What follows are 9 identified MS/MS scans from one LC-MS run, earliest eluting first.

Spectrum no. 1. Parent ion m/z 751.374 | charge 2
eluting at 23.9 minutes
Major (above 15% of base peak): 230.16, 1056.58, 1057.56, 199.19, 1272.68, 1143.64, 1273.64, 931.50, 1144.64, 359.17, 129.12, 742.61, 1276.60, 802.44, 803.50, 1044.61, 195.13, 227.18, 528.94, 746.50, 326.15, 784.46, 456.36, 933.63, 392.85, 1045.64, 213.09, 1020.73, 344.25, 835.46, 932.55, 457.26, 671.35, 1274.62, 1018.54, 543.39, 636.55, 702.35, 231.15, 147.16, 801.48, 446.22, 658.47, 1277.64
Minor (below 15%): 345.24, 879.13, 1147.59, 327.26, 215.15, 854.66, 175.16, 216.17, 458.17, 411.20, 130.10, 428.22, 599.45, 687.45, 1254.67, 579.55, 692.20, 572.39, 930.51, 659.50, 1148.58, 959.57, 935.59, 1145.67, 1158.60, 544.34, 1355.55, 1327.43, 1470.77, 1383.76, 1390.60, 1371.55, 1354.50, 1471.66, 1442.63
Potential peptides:
#1 TQESPTAEDSPVLK, 0.99
Elemental formula: C63H104N16O26 | Calculated mass: 1500.7308 Da | Share of listed intensity explained: 44% | Organism: Mus musculus
Annotation: 129.12 (y1-H2O) | 147.16 (y1) | 213.09 (b2-NH3) | 230.16 (b2) | 359.17 (b3) | 428.22 (b4-H2O) | 446.22 (b4) | 456.36 (y4) | 528.94 (y10(2+)) | 543.39 (y5) | 544.34 (y5+i) | 572.39 (y11(2+)) | 658.47 (y6) | 742.61 (p-H2O(2+)) | 959.57 (y9) | 1056.58 (y10) | 1057.56 (y10+i) | 1143.64 (y11) | 1144.64 (y11+i) | 1254.67 (y12-H2O) | 1272.68 (y12) | 1273.64 (y12+i) | 1355.55 (b13) | 1383.76 (y13-NH3)

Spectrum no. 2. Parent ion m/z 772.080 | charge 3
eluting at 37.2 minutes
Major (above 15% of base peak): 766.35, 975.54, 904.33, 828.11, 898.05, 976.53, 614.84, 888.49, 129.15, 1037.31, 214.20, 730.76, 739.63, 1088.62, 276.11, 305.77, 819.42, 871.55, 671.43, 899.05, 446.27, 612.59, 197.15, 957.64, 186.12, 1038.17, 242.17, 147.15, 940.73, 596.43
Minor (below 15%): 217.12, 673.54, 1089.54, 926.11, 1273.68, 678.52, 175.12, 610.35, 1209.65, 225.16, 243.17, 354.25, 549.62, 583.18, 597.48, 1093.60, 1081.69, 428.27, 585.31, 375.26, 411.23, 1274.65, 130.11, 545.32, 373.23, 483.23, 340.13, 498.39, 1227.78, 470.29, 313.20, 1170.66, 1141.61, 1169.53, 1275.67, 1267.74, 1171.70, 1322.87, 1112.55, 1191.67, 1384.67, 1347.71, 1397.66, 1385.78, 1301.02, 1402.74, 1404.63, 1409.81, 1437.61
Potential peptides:
#1 QLEETKALQGQISSQQVAVEK, 0.99
Elemental formula: C98H168N28O36 | Calculated mass: 2313.2176 Da | Share of listed intensity explained: 49% | Organism: Mus musculus
Annotation: 129.15 (y1-H2O) | 147.15 (y1) | 186.12 (b3(2+)) | 214.20 (a2) | 225.16 (b2-NH3) | 242.17 (b2) | 276.11 (y2) | 354.25 (b3-NH3) | 375.26 (y3) | 428.27 (y4-H2O) | 446.27 (y4) | 483.23 (b4-NH3) | 545.32 (y5) | 673.54 (y6) | 766.35 (p-H2O(3+)) | 871.55 (y8-NH3) | 888.49 (y8) | 926.11 (b17-H2O(2+)) | 975.54 (y9) | 976.53 (y9+i) | 1037.31 (y19(2+)) | 1088.62 (y10) | 1089.54 (y10+i) | 1093.60 (y20(2+)) | 1209.65 (b11-NH3) | 1273.68 (y12) | 1274.65 (y12+i) | 1384.67 (y13-NH3) | 1385.78 (y13-NH3+i) | 1409.81 (b13-NH3)

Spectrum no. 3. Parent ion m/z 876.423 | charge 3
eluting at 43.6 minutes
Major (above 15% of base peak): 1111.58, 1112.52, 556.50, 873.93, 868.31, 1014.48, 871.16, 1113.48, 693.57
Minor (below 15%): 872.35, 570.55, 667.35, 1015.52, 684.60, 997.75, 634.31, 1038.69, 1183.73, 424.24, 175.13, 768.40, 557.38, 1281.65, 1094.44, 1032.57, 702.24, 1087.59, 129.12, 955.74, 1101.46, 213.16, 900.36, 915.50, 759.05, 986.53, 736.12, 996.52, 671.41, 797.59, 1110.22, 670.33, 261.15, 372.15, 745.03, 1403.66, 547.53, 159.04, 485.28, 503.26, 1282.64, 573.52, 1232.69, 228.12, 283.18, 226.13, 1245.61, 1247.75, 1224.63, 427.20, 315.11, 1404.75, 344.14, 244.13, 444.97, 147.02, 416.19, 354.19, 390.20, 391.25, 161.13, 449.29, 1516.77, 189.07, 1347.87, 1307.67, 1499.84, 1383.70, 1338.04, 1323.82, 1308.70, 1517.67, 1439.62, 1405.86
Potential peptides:
#1 STGSGPGKGVSVSSGTGLPDMTGSVYNK, 0.99
Elemental formula: C109H179N31O42S | Calculated mass: 2626.2545 Da | Share of listed intensity explained: 53% | Organism: Mus musculus
Annotation: 129.12 (y1-H2O) | 147.02 (y1) | 161.13 (a2) | 189.07 (b2) | 228.12 (b3-H2O) | 261.15 (y2) | 315.11 (b4-H2O) | 372.15 (b5-H2O) | 390.20 (b5) | 424.24 (y3) | 556.50 (y10(2+)) | 667.35 (y6) | 693.57 (b17-H2O(2+)) | 759.05 (b18(2+)) | 768.40 (y7) | 900.36 (y18(2+)) | 915.50 (b11) | 986.53 (a12) | 1014.48 (y9) | 1015.52 (y9+i) | 1101.46 (b13) | 1111.58 (y10) | 1112.52 (y10+i) | 1224.63 (y11) | 1245.61 (b15) | 1281.65 (y12) | 1282.64 (y12+i) | 1403.66 (b17) | 1404.75 (b17+i) | 1439.62 (y14) | 1516.77 (b18) | 1517.67 (b18+i)

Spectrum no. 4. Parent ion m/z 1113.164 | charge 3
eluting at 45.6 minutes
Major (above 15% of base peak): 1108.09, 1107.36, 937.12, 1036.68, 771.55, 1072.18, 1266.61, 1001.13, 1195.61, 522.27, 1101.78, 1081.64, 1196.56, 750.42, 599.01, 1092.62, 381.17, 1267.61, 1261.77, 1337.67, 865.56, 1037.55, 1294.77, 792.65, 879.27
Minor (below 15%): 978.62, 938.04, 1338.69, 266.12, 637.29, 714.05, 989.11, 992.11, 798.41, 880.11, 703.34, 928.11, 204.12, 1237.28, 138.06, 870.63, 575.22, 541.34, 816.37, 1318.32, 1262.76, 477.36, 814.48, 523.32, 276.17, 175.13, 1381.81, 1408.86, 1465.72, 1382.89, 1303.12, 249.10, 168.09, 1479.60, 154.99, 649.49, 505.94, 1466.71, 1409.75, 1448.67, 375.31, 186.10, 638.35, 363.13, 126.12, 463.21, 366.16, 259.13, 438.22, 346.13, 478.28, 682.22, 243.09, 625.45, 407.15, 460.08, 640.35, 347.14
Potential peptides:
#1 HQDGHKLHGADTEDSEDQAANCLDLDFVTR, 0.99
Elemental formula: C137H209N43O53S | Calculated mass: 3336.4702 Da | Share of listed intensity explained: 70% | Organism: Mus musculus
Annotation: 175.13 (y1) | 249.10 (b2-NH3) | 259.13 (y2-NH3) | 266.12 (b2) | 276.17 (y2) | 363.13 (b3-H2O) | 375.31 (y3) | 381.17 (b3) | 438.22 (b4) | 477.36 (b8(2+)) | 505.94 (b9(2+)) | 522.27 (y4) | 523.32 (y4+i) | 541.34 (b10(2+) or y9(2+)) | 575.22 (b5) | 599.01 (b11(2+)) | 637.29 (y5) | 638.35 (y5+i) | 649.49 (b12(2+)) | 703.34 (b6) | 714.05 (b13(2+)) | 750.42 (y6) | 771.55 (b14(2+)) | 798.41 (b7-H2O) | 816.37 (b7) | 865.56 (y7) | 870.63 (b16-H2O(2+)) | 879.27 (b16(2+) or y24(3+)) | 928.11 (b17-H2O(2+)) | 937.12 (b17(2+)) | 978.62 (y8) | 992.11 (b18-H2O(2+)) | 1001.13 (b18(2+)) | 1036.68 (b19(2+)) | 1072.18 (b20(2+)) | 1081.64 (y9 or b10) | 1107.36 (p-H2O(3+)) | 1195.61 (y10) | 1237.28 (b23(2+)) | 1261.77 (y23(2+)) | 1266.61 (y11) | 1267.61 (y11+i) | 1294.77 (b24(2+)) | 1318.32 (y24(2+)) | 1337.67 (y12) | 1338.69 (y12+i) | 1448.67 (y13-NH3) | 1465.72 (y13) | 1466.71 (y13+i)

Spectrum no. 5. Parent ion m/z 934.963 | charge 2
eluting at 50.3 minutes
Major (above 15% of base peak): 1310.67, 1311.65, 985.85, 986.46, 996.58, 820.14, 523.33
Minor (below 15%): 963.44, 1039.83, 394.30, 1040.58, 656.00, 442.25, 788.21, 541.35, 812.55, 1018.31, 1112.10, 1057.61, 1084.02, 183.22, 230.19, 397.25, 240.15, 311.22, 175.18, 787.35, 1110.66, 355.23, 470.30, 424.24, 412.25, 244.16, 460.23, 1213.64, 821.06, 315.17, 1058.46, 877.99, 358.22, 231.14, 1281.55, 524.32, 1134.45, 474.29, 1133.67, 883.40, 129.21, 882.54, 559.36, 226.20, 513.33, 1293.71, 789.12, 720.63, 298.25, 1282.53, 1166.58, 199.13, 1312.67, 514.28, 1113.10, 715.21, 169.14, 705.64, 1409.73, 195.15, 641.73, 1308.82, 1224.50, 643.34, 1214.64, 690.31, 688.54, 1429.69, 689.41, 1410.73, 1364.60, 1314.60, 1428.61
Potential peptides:
#1 AATESVPCNPSPLQGELR, 0.99
Elemental formula: C78H129N23O28S | Calculated mass: 1867.9098 Da | Share of listed intensity explained: 46%
Annotation: 175.18 (y1) | 226.20 (b3-H2O) | 244.16 (b3) | 355.23 (b4-H2O) | 442.25 (b5-H2O) | 460.23 (b5) | 474.29 (y4) | 541.35 (b6-H2O) | 559.36 (b6) | 656.00 (y12(2+)) | 812.55 (y7) | 882.54 (y8-NH3) | 996.58 (y9) | 1040.58 (b11-NH3) | 1057.61 (b11) | 1058.46 (b11+i) | 1110.66 (y10) | 1213.64 (y11) | 1214.64 (y11+i) | 1293.71 (y12-NH3) | 1310.67 (y12) | 1311.65 (y12+i) | 1409.73 (y13) | 1410.73 (y13+i)

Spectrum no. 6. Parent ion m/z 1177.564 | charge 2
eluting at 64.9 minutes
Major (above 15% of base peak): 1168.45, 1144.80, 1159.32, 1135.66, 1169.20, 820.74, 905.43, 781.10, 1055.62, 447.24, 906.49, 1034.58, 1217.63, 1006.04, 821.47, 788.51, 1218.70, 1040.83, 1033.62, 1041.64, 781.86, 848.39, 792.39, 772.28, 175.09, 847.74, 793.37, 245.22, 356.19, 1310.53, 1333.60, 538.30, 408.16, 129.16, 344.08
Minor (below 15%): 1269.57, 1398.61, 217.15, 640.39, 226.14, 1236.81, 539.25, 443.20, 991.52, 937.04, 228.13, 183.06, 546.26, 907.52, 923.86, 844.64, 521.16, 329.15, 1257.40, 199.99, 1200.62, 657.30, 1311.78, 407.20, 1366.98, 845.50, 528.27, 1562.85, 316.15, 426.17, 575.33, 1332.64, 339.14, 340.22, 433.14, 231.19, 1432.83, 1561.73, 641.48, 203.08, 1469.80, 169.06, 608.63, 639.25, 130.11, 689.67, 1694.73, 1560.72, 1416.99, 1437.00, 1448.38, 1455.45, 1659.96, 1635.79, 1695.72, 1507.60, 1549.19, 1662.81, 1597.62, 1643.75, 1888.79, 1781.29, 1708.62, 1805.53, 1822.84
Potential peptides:
#1 MIVCVNPKAEDYEESLQVMR, 0.99
Elemental formula: C100H164N26O33S3 | Calculated mass: 2353.1116 Da | Share of listed intensity explained: 21% | Organism: Mus musculus
Annotation: 175.09 (y1) | 217.15 (a2) | 245.22 (b2) | 316.15 (a3) | 344.08 (b3) | 447.24 (b4) | 528.27 (b5-H2O) | 546.26 (b5) | 991.52 (y8) | 1006.04 (y17(2+)) | 1055.62 (y18(2+)) | 1168.45 (p-H2O(2+)) | 1200.62 (b11) | 1269.57 (y10) | 1398.61 (y11) | 1469.80 (y12) | 1597.62 (y13) | 1694.73 (y14) | 1695.72 (y14+i) | 1708.62 (b15)

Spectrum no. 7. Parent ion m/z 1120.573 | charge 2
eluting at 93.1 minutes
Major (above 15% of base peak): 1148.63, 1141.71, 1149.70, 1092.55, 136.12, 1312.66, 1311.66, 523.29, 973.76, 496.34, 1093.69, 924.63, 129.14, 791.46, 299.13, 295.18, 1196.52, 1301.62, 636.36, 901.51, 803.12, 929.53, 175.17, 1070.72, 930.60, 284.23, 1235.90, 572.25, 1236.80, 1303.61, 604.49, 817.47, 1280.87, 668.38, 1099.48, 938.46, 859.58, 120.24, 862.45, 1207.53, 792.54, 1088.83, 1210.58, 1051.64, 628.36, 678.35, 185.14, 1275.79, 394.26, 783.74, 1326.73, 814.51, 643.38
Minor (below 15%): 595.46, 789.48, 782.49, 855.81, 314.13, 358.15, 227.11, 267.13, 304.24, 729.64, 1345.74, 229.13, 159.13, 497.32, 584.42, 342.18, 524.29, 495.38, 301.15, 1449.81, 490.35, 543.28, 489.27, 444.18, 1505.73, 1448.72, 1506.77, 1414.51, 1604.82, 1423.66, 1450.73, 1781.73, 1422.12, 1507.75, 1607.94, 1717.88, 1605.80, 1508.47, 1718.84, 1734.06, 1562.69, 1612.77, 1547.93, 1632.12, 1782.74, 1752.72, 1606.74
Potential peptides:
#1 FFVEIVGHYPLFLTSGEER, 0.99
Elemental formula: C107H154N24O29 | Calculated mass: 2239.1314 Da | Share of listed intensity explained: 47% | Organism: Mus musculus
Annotation: 136.12 (Y immonium) | 175.17 (y1) | 267.13 (a2) | 295.18 (b2) | 304.24 (y2) | 394.26 (b3) | 490.35 (y4) | 495.38 (a4) | 523.29 (b4) | 524.29 (b4+i) | 595.46 (b10(2+)) | 636.36 (b5) | 678.35 (y6) | 791.46 (y7) | 803.12 (y14(2+)) | 859.58 (y15(2+)) | 901.51 (a8) | 929.53 (b8) | 938.46 (y8) | 973.76 (y17(2+)) | 1051.64 (y9) | 1092.55 (b9) | 1093.69 (b9+i) | 1148.63 (y10) | 1149.70 (y10+i) | 1311.66 (y11) | 1312.66 (y11+i) | 1448.72 (y12) | 1449.81 (b12) | 1450.73 (b12+i) | 1505.73 (y13) | 1506.77 (y13+i) | 1562.69 (b13) | 1604.82 (y14) | 1605.80 (y14+i) | 1717.88 (y15) | 1718.84 (y15+i)

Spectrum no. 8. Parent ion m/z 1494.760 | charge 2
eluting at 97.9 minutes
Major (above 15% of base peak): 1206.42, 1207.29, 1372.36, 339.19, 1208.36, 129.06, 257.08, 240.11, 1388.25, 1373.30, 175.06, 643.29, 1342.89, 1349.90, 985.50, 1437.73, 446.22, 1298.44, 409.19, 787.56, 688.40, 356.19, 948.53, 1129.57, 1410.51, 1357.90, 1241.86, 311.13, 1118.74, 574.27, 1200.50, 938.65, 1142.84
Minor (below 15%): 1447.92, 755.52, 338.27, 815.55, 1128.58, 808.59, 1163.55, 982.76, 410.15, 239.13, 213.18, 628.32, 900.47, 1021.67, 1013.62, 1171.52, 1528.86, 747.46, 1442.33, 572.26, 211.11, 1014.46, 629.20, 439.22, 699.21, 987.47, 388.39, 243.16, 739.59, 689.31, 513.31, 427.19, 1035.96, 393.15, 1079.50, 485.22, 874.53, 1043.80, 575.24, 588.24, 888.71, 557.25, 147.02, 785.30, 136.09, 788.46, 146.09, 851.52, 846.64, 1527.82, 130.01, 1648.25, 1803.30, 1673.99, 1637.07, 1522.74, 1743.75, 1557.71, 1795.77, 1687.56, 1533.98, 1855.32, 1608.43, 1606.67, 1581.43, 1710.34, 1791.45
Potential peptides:
#1 YTLNVLEDLGEGQKANDDIIVNWVNR, 0.90
Elemental formula: C131H206N36O44 | Calculated mass: 2987.4989 Da | Share of listed intensity explained: 14% | Organism: Mus musculus
Annotation: 175.06 (y1) | 388.39 (y3) | 557.25 (y4-NH3) | 574.27 (y4 or b5-NH3) | 688.40 (y5) | 787.56 (y6) | 788.46 (y6+i) | 815.55 (b7-H2O) | 900.47 (y7) | 948.53 (b8) | 1013.62 (y8) | 1118.74 (b10) | 1128.58 (y9) | 1357.90 (y11)

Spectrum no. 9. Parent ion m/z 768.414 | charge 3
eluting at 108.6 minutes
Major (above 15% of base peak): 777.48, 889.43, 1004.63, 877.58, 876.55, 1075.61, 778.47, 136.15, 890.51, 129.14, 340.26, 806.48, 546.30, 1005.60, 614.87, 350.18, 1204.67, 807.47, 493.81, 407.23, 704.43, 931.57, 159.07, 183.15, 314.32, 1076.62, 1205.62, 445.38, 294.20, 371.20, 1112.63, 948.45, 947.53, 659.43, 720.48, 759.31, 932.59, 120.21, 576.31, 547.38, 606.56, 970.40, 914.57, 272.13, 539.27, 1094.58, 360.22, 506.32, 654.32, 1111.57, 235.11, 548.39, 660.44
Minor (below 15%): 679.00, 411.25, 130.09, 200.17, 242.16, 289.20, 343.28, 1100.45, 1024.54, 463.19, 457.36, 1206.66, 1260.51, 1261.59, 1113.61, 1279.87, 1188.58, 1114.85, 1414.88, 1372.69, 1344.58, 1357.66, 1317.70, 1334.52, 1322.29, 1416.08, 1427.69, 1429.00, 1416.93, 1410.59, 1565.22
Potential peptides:
#1 YADLLQANPLEAGAVGDVVIFK, 0.99
Elemental formula: C106H167N25O32 | Calculated mass: 2302.2209 Da | Share of listed intensity explained: 50% | Organism: Mus musculus
Annotation: 120.21 (F immonium) | 129.14 (y1-H2O) | 136.15 (Y immonium) | 235.11 (b2) | 294.20 (y2) | 350.18 (b3) | 407.23 (y3) | 445.38 (b8(2+) or b4-H2O) | 463.19 (b4) | 506.32 (y4) | 576.31 (b5) | 614.87 (b11(2+)) | 659.43 (y13(2+)) | 679.00 (b13(2+)) | 704.43 (b6) | 720.48 (y6) | 777.48 (y7) | 778.47 (y7+i) | 876.55 (y8) | 889.43 (b8) | 890.51 (b8+i) | 947.53 (y9) | 1004.63 (y10) | 1075.61 (y11) | 1076.62 (y11+i) | 1204.67 (y12) | 1205.62 (y12+i) | 1317.70 (y13) | 1414.88 (y14) | 1427.69 (b14)

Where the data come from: This one is from Mus musculus. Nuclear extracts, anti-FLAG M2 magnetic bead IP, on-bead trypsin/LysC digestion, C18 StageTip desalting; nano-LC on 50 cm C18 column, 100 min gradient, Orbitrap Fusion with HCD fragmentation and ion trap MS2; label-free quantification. Sample conditions: strain: TX1072 female embryonic stem cell line or derived clone; material: embryonic stem cell nuclear extract; extract: anti-FLAG immunoprecipitation, on-bead digest. Protease used: trypsin. Mass spectrometer Orbitrap Fusion, fragmentation HCD. Fragment tolerance: 0.5 m/z.